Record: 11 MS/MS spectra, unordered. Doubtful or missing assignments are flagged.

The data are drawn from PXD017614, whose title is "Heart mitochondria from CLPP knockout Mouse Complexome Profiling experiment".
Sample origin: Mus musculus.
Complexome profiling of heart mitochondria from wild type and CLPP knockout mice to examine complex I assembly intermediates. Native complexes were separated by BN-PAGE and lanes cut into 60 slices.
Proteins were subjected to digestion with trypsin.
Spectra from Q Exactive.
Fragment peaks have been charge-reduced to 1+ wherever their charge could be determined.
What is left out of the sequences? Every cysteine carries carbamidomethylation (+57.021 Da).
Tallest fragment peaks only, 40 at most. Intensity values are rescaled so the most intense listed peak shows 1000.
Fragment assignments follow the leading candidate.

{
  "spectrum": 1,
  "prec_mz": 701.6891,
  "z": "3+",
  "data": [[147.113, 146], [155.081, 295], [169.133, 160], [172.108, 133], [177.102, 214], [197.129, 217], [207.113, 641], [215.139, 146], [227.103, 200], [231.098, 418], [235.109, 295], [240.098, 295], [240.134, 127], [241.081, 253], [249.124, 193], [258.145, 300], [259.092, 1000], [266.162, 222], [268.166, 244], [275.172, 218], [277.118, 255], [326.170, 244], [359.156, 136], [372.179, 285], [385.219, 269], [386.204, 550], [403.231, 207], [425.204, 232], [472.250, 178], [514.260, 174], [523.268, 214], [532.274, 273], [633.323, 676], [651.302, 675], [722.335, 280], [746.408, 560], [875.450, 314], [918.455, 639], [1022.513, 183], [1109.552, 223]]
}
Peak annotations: 633.323 y(5), 746.408 y(6), 386.204 y(3)-NH3, 875.450 y(7), 258.145 y(2)-NH3, 532.274 y(4), 385.219 y(3)-H2O, 268.166 internal PGL, 1109.552 y(9), 266.162 b(2), 275.172 y(2), 523.268 b(4), 403.231 y(3), 1022.513 y(8), 514.260 y(4)-H2O, 147.113 y(1), 359.156 internal TEQ
Top candidate: HKQEPGLGFSFELTEQQK, almost certain
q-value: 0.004
Stretches of unproven order: H1-K2, Q3-E4, P5-F9

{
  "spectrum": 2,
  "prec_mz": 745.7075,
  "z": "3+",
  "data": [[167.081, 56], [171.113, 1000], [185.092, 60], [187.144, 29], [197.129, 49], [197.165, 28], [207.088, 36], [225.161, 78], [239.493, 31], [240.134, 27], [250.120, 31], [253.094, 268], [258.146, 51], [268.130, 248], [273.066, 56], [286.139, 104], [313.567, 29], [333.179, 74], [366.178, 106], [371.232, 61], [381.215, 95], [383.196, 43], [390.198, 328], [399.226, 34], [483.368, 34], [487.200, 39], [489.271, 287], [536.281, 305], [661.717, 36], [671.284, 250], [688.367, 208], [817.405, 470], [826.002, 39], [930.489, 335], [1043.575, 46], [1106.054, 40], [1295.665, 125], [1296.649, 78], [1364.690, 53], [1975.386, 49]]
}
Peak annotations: none
Top candidate: unknown

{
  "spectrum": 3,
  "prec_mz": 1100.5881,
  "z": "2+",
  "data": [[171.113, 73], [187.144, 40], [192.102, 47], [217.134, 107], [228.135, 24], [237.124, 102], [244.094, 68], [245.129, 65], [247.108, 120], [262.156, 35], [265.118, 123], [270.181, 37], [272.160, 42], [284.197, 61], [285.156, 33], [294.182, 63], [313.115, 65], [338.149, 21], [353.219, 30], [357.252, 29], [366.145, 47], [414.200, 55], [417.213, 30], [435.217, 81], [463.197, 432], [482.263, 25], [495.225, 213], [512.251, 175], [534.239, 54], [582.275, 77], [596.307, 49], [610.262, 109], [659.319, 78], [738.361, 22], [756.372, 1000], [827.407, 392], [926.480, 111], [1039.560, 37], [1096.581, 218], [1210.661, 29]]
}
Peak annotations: 756.372 y(5), 463.197 internal PFW(diox), 827.407 y(6), 1096.581 y(9), 495.225 y(3)-NH3, 512.251 y(3), 265.118 b(2), 247.108 b(2)-H2O, 926.480 y(7), 610.262 internal PFW(diox)F, 217.134 internal PF-CO, 237.124 a(2), 659.319 y(4), 171.113 internal IG, 244.094 internal NE, 245.129 internal PF, 294.182 y(2), 284.197 internal IGL, 414.200 internal GLNE, 366.145 internal FW(diox), 272.160 internal TIG, 1039.560 y(8), 270.181 internal GIV, 285.156 internal GLN, 417.213 b(4)-H2O, 228.135 internal LN, 338.149 internal FW(diox)-CO
Top candidate: YTIGLNESLLGIVAPFW(diox)FK, highly likely
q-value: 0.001
Stretches of unproven order: Y1-T2, I3-L10, F18-K19

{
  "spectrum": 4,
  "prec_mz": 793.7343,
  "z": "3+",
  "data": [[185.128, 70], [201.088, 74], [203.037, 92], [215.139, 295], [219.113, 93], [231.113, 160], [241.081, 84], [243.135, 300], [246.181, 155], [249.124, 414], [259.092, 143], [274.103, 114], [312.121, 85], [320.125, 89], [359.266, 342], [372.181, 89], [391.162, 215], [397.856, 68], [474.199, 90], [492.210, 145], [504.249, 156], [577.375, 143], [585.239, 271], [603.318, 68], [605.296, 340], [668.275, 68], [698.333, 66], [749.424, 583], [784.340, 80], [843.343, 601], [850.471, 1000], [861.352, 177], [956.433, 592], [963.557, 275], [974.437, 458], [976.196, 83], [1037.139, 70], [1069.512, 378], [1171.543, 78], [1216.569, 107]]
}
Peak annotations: 850.471 y(8), 843.343 b(7)-H2O, 956.433 b(8)-H2O, 749.424 y(7), 974.437 b(8), 249.124 a(2), 1069.512 b(9)-H2O, 359.266 y(3), 243.135 internal LE, 215.139 internal IT, 963.557 y(9), 391.162 internal GDFA, 861.352 b(7), 246.181 y(2), 259.092 internal EE, 577.375 y(5), 274.103 internal TGD, 1216.569 b(10), 219.113 internal FA, 320.125 internal FN(deam)G, 372.181 internal LEE, 241.081 internal EE-H2O, 201.088 internal EA, 185.128 internal AI
Top candidate: EFN(deam)GQHFILEEAITGDFALVK, more likely than not; EFNGQ(deam)HFILEEAITGDFALVK, less likely

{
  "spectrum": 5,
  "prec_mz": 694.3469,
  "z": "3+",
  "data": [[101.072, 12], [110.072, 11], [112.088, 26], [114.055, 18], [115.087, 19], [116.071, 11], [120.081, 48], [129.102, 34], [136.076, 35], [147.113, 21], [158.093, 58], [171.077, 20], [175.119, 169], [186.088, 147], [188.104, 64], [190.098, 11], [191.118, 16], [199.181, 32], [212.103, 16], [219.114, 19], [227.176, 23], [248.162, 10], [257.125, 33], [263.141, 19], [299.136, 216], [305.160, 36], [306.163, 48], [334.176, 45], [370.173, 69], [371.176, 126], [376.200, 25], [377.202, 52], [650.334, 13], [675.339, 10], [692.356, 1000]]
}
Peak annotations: none
Top candidate: no peptide assigned

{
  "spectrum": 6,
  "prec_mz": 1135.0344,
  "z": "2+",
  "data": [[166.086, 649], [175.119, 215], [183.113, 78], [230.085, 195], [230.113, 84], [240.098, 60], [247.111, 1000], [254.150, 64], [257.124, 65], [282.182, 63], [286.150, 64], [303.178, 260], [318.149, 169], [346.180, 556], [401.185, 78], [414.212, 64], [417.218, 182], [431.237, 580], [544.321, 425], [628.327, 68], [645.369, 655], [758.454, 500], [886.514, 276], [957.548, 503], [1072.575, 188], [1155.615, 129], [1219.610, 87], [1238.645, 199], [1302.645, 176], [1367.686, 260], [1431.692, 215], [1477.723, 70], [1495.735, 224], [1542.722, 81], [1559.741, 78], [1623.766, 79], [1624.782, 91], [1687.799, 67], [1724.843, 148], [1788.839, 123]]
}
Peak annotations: 247.111 b(2), 645.369 y(5), 431.237 y(3), 346.180 b(3), 957.548 y(8), 758.454 y(6), 544.321 y(4), 886.514 y(7), 303.178 y(2), 175.119 y(1), 1072.575 y(9), 417.218 b(4), 318.149 internal M(ox)VA, 230.113 internal TQ, 183.113 b(2)-CH4SO, 257.124 internal QQ, 414.212 y(3)-NH3, 286.150 y(2)-NH3, 282.182 b(3)-CH4SO
Top candidate: VM(ox)VATQQEM(diox)MDAQLTLQQR, more likely than not; VM(ox)VATQQEMM(diox)DAQLTLQQR, less likely

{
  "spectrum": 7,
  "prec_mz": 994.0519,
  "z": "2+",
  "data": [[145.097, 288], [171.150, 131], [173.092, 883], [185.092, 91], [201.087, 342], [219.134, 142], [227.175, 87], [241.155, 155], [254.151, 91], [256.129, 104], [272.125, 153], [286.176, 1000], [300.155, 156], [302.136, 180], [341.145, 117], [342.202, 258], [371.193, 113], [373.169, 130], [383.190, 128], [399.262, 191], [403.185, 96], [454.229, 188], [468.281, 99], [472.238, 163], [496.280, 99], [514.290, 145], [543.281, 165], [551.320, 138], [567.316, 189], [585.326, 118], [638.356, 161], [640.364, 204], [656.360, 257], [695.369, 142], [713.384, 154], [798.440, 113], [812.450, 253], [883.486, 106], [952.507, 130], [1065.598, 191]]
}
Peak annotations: 286.176 b(3), 173.092 b(2), 201.087 internal AE, 145.097 a(2), 342.202 internal LLD, 656.360 b(7), 812.450 b(9), 1065.598 b(12)-H2O, 399.262 b(4), 567.316 b(6)-H2O, 302.136 internal TAE, 638.356 b(7)-H2O, 300.155 internal LDA, 713.384 b(8), 272.125 internal AEA, 514.290 b(5), 695.369 b(8)-H2O, 219.134 y(2), 373.169 internal TAEA, 952.507 b(11)-H2O, 585.326 b(6), 371.193 internal LDAA, 883.486 b(10), 496.280 b(5)-H2O, 403.185 internal TTAE, 227.175 internal LL
Top candidate: TALLDAAGVASLLTTAEAVVT, almost certain
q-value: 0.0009
Stretches of unproven order: T1-A2, S11-V19, V20-T21

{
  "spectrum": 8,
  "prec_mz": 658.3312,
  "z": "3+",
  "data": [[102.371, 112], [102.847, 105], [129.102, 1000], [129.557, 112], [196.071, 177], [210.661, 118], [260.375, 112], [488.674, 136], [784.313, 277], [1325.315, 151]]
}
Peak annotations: none
Top candidate: unknown

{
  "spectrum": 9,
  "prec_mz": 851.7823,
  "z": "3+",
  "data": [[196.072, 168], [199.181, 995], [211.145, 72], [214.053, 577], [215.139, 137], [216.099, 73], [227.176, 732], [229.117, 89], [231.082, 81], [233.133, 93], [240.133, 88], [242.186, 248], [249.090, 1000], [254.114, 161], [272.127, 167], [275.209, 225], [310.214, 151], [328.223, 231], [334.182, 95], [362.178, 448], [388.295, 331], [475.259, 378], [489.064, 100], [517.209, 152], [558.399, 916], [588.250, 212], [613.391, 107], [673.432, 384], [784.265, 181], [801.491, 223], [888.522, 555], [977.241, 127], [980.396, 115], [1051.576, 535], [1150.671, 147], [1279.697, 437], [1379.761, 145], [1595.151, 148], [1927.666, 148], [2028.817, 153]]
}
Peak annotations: 249.090 internal TM(ox), 199.181 a(2), 558.399 y(5), 227.176 b(2), 888.522 y(9), 1051.576 y(10), 362.178 internal ITM(ox), 1279.697 y(12), 673.432 y(6), 475.259 b(4), 388.295 y(3), 242.186 internal LK, 328.223 b(3), 275.209 y(2), 801.491 y(8), 588.250 internal PSSMNA, 272.127 internal PSS, 254.114 internal PSS-H2O, 517.209 internal PSSMN, 310.214 b(3)-H2O, 1150.671 y(11), 215.139 internal IT, 231.082 internal TM(ox)-H2O, 216.099 internal SGA, 211.145 internal LP
Top candidate: IITM(ox)LPSSMNAVEVYSGAN(deam)GILKK, more likely than not; IITMLPSSM(ox)NAVEVYSGAN(deam)GILKK, less likely

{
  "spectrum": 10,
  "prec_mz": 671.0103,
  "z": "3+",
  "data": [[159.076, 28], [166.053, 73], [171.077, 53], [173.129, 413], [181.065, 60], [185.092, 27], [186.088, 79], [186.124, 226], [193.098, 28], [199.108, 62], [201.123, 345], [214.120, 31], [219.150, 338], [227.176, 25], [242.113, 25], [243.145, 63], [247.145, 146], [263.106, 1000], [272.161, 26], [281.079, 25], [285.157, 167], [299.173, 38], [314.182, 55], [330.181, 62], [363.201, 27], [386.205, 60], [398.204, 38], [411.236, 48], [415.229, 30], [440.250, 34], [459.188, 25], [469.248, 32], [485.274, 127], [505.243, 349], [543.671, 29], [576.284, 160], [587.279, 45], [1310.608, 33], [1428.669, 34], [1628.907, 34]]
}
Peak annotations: 263.106 y(2), 173.129 a(2), 505.243 y(5), 201.123 b(2), 186.124 internal GK, 285.157 internal ANV, 576.284 y(6), 485.274 b(5), 186.088 internal AN, 166.053 y(1), 243.145 internal GGK, 199.108 y(2)-CH4SO, 386.205 b(4), 314.182 internal AGGK, 299.173 internal LAN, 214.120 internal NV, 159.076 internal GT, 272.161 b(3), 227.176 internal IL
Top candidate: SLANVILGGYGTTSTAGGKPM(ox), highly likely
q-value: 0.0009
Stretches of unproven order: S1-L2, I6-T15, G17-K19

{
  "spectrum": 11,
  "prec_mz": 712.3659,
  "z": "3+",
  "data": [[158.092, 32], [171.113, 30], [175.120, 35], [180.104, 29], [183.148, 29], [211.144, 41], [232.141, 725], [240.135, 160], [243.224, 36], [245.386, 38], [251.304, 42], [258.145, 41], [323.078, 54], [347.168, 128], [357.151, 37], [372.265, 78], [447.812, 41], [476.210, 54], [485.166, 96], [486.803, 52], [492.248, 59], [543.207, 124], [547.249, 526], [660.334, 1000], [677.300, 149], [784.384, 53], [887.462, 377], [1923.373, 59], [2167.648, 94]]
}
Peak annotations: 660.334 y(6), 232.141 y(2), 547.249 y(5), 887.462 y(8), 240.135 b(2)-H2O, 347.168 y(3), 492.248 b(4), 476.210 y(4), 211.144 internal PL, 258.145 b(2), 175.120 y(1), 158.092 y(1)-NH3, 183.148 internal PL-CO
Top candidate: EKFSPLTANLM(ox)NLLAEN(deam)GR, almost certain
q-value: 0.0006
Stretches of unproven order: E1-K2, F3-S4, P5-M11, N12-L13